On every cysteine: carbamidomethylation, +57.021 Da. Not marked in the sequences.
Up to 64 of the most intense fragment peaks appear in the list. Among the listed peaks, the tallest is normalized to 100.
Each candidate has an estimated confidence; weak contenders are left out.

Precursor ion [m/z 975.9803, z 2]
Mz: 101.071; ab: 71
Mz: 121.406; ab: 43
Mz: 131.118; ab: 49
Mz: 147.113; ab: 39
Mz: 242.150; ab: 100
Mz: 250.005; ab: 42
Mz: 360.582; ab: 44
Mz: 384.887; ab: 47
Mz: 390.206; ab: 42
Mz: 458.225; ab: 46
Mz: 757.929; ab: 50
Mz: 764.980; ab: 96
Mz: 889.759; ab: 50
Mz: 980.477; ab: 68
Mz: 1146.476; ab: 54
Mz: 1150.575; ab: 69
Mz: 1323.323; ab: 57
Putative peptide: IQQSQESGIVEGAFSGWK
Confidence: 90%
Mods: none
Elemental formula: C86H131N23O29
Error: -1.2 ppm
Bond coverage: 5 of 17
From protein: DNA topoisomerase 2-binding protein 1 (Topbp1, Q6ZQF0)
Identified fragments: 242.150 [b2], 101.071 [Imm-Q], 1150.575 [y11], 980.477 [y9], 390.206 [y3], 147.113 [y1]

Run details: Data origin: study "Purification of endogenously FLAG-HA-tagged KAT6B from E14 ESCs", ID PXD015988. Material from Mus musculus was analysed. The peptides come from proteins digested with trypsin. Setup: Orbitrap Fusion Lumos, HCD.